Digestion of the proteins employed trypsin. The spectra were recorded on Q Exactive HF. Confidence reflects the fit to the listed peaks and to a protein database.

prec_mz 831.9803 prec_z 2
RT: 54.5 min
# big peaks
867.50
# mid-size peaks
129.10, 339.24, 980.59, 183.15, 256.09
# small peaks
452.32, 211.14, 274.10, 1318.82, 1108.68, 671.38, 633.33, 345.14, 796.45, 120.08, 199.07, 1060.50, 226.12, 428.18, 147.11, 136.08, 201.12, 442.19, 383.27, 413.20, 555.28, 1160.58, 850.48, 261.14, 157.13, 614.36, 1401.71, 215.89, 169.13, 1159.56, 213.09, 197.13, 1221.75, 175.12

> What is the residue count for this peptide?
Residue count: 17.

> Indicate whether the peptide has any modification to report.
None.

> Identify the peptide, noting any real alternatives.
DTGAPIKIPVGPATLGR, very high, 99%

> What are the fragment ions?
175.12 → y1
614.36 → y6
671.38 → y7
867.50 → y9
980.59 → y10
1108.68 → y11
1221.75 → y12
1318.82 → y13
274.10 → b3
345.14 → b4
442.19 → b5
555.28 → b6
796.45 → b8
850.48 → y9-17
199.07 → b2-18
256.09 → b3-18
169.13 → internal PV-28
183.15 → internal PI-28
197.13 → internal PV
211.14 → internal PI
226.12 → internal GAP
339.24 → internal PIK
452.32 → internal PIKI